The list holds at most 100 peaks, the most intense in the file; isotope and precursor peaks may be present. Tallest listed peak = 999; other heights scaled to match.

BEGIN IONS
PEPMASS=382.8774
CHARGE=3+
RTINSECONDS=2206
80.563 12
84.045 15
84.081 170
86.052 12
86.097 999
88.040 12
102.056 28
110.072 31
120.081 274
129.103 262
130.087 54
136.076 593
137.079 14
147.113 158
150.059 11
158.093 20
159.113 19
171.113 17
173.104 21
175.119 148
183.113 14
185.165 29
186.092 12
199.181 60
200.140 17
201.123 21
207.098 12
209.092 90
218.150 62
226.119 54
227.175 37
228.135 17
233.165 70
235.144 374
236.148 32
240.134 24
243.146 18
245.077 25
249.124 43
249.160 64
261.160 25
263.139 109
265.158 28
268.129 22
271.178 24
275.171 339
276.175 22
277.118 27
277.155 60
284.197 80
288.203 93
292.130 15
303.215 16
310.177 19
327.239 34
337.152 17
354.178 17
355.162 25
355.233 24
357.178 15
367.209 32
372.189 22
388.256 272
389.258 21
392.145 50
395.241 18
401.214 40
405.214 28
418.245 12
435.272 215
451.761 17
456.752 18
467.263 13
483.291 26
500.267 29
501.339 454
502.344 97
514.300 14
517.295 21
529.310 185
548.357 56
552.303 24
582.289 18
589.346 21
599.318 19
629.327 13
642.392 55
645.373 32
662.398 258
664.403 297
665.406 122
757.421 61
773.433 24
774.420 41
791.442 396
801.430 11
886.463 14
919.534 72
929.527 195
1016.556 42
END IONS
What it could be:
- IFEDLPERK, 50%
- LFEDLPERK, 50%
Mass alone cannot separate the I and L versions.
Neutral mass: 1145.610 Da
Fragment ions, taking the likeliest candidate: 86.097 is immonium L/I, 120.081 is immonium F, 129.103 is y(1)-H2O, 529.310 is y(4), 84.081 is immonium K-NH3, 147.113 is y(1), 233.165 is a(2), 757.421 is y(6), 642.392 is y(5), 130.087 is y(1)-NH3, 392.145 is int(FED), 102.056 is immonium E, 265.158 is y(4)++, 261.160 is b(2), 372.189 is b(3)-H2O, 243.146 is b(2)-H2O, 303.215 is y(2), 84.045 is immonium E-H2O, 886.463 is y(7), 88.040 is immonium D
Probably co-isolated: INKENLFLR, 3+, precursor 382.89. Ions: 175.119 is y(1), 228.135 is b(2), 288.203 is y(2), 435.272 is y(3), 548.357 is y(4), 599.318 is b(5), 662.398 is y(5), 791.442 is y(6), 919.534 is y(7)

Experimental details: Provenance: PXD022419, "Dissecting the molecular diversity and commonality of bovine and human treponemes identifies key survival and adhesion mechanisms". Sample conditions: organism: Treponema phagedenis; material: cell pellet. Enzymatic digestion was performed using trypsin. Instrument used: Q Exactive.